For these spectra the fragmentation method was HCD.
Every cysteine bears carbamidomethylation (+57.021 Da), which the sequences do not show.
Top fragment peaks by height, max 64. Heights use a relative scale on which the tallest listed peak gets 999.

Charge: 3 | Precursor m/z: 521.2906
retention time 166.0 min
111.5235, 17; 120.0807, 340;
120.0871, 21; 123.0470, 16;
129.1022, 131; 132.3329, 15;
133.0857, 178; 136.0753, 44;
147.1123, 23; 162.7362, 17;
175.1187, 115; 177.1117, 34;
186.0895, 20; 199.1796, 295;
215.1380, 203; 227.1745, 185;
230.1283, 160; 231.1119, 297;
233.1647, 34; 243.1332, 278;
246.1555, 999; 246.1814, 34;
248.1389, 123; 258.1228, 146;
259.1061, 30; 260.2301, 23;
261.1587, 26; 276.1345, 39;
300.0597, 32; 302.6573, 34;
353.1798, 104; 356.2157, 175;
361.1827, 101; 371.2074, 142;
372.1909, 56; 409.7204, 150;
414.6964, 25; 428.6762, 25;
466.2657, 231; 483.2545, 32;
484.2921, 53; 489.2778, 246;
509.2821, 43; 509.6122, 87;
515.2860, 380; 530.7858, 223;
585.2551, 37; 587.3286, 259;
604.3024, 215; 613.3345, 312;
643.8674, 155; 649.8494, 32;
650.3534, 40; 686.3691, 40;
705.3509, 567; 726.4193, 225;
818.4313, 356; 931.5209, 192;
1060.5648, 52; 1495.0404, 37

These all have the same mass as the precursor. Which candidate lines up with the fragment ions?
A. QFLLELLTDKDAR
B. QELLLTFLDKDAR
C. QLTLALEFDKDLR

It is A, QFLLELLTDKDAR. The counts of b and y ions that match are 17 for A, 7 for B and 1 for C.

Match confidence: confident, 99%
Labelled peaks: Imm-F 120.0807; y1 175.1187; int LL-CO 199.1796; int LT 215.1380; int LL 227.1745; int FL-CO 233.1647; int LE 243.1332; y2 246.1555; a2 248.1389; b2-H2O 258.1228; b2-NH3 259.1061; int FL 261.1587; b2 276.1345; y5²⁺ 302.6573; y6²⁺ 353.1798; int LLE 356.2157; y3 361.1827; b3-H2O 371.2074; b3-NH3 372.1909; y7²⁺ 409.7204; y8²⁺ 466.2657; b4-H2O 484.2921; y4 489.2778; precursor-H2O³⁺ 515.2860; y9²⁺ 530.7858; y10²⁺ 587.3286; y5 604.3024; b5-H2O 613.3345; y11²⁺ 643.8674; b11-H2O²⁺ 649.8494; b11-H2O²⁺ isotope 650.3534; y6 705.3509; b6-H2O 726.4193; y7 818.4313; y8 931.5209; y9 1060.5648